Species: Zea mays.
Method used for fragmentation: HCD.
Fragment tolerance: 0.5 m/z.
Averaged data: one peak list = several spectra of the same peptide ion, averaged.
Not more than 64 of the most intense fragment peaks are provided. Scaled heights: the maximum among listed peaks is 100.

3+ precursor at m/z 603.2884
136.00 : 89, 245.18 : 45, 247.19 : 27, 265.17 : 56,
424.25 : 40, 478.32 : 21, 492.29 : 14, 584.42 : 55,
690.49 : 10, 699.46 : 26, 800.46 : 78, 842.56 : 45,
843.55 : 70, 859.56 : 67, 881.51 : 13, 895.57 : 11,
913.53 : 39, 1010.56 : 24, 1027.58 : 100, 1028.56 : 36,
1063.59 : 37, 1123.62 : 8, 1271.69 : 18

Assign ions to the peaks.
  584.42 y4
  699.46 y5
  800.46 y6
  913.53 y7
  1027.58 y8
  1271.69 y10
  245.18 b2
  895.57 b7
  1010.56 y8-NH3
  1123.62 y9-NH3
  136.00 Y immonium
  1028.56 y8 isotope

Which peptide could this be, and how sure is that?
MIEYMINITDHHYK, probability 0.99

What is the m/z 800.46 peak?
The peak at m/z 800.46 belongs to y6, i.e. the last 6 residues (TDHHYK), charge 1+.